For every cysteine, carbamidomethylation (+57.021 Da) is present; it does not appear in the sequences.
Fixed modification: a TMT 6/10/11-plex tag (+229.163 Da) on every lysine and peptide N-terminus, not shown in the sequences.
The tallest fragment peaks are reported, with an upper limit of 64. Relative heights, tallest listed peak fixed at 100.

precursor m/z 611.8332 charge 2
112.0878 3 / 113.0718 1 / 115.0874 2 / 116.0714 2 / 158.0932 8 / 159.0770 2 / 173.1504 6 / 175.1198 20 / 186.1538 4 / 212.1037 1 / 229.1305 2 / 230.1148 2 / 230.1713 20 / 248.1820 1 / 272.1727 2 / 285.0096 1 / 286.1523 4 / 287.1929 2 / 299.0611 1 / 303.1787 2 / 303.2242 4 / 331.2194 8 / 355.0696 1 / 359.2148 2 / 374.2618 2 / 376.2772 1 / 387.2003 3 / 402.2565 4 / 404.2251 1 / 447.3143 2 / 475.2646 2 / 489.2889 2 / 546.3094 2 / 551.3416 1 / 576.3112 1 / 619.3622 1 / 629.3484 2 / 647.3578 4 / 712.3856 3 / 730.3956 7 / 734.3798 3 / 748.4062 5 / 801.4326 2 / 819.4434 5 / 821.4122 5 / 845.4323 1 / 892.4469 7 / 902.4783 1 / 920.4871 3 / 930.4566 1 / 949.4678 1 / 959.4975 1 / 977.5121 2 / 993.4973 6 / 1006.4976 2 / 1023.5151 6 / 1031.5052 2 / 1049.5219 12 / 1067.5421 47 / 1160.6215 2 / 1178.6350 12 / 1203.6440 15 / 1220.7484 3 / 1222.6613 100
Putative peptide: TASGTTATGAR
Conf.: 99%
Competing matches: none close
Bond coverage: 10 of 10
Protein: Conserved hypothetical periplasmic protein (H16_B0584, Q0K3P3)
Position in protein: 31-41
Neutral mass: 1221.652 Da
Marked peaks: 112.0878 [R-NH3 immonium] | 158.0932 [y1-NH3] | 175.1198 [y1] | 212.1037 [ATG-H2O internal] | 229.1305 [y2-NH3] | 230.1148 [ATG internal] | 230.1713 [intact tag] | 286.1523 [y3-NH3] | 303.1787 [y3] | 303.2242 [a1] | 331.2194 [b1] | 374.2618 [a2] | 387.2003 [y4-NH3] | 402.2565 [b2] | 404.2251 [y4] | 475.2646 [y5] | 489.2889 [b3] | 546.3094 [b4] | 576.3112 [y6] | 619.3622 [a5] | 629.3484 [b5-H2O] | 647.3578 [b5] | 730.3956 [b6-H2O] | 734.3798 [y8] | 748.4062 [b6] | 801.4326 [b7-H2O] | 819.4434 [b7] | 821.4122 [y9] | 892.4469 [y10] | 902.4783 [b8-H2O] | 920.4871 [b8] | 959.4975 [b9-H2O] | 977.5121 [b9] | 1222.6613 [p]

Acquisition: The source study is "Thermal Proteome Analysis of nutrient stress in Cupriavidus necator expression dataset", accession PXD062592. The origin of the sample is Cupriavidus necator H16. Sample details: strain: H16; material: cells. The digest was prepared with trypsin. For these measurements the instrument was Q Exactive. Multiply charged fragments may be listed at their singly charged m/z, since the data were charge-deconvoluted.